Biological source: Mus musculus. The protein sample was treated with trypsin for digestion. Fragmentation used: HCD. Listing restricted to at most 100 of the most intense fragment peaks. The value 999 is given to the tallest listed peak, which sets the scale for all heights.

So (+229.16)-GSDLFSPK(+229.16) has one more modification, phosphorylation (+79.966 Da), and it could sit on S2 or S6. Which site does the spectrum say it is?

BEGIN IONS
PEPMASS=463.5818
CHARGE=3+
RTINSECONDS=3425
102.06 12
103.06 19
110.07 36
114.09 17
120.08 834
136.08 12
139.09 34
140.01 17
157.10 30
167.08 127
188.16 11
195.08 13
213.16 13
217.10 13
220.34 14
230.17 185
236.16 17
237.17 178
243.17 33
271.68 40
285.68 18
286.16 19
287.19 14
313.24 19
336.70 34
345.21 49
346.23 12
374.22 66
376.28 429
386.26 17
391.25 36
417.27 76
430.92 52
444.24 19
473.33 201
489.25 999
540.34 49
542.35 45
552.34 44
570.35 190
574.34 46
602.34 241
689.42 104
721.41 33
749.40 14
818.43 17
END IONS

Judged by b2 at 374.22, b3 at 489.25 and b4 at 602.34, the fit is to S6 and not to S2. The modification is assigned to S6: (+229.16)-GSDLFS(+79.97)PK(+229.16).

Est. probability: 99%
Assigned peaks: b3 489.25, imm(F) 120.08, y1 376.28, b4 602.34, y2 473.33, cleaved tag 230.17, y2^2 237.17, y4-98 689.42, b2 374.22, parent-98^3 430.92, y4-98^2 345.21, a4 574.34, y3-98 542.35, y3-98^2 271.68, a5 721.41, b6-98 818.43, b5 749.40, b1 287.19, a2 346.23